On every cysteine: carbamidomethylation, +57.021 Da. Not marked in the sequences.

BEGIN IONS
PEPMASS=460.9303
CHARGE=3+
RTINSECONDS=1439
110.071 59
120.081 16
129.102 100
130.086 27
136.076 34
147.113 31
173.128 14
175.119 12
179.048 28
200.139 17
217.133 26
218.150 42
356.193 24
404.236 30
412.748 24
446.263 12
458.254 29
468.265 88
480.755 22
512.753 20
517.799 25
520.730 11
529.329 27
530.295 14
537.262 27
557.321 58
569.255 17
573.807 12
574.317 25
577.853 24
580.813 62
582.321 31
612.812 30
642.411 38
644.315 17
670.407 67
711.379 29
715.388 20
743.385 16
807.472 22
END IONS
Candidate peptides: {"RIGMVIHQVEAK": 0.99}
Modifications: none
Mass error: -1.2 ppm
Cleavages seen: 8 of 11
Observed mass: 1379.769 Da
Order taken from the database: R1-M4
Peak assignments: y1-H2O (129.10) | b8²⁺ (468.27) | b6 (670.41) | imm. H (110.07) | b5 (557.32) | y2 (218.15) | a6 (642.41) | b10²⁺ (582.32) | y1 (147.11) | b7²⁺ (404.24) | y6 (711.38) | b4 (458.25) | y1-NH3 (130.09) | a5 (529.33) | y5 (574.32) | b9²⁺ (517.80) | y6²⁺ (356.19) | b7 (807.47) | y2-H2O (200.14) | b10-NH3²⁺ (573.81) | y4 (446.26)

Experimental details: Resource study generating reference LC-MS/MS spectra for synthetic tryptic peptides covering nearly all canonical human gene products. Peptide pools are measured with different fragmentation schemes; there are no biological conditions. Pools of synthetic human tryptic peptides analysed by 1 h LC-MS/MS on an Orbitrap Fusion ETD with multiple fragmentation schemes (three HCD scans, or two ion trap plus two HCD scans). Experimental condition: run type: standard. Dissociation method: HCD. Origin: chemical peptide synthesis.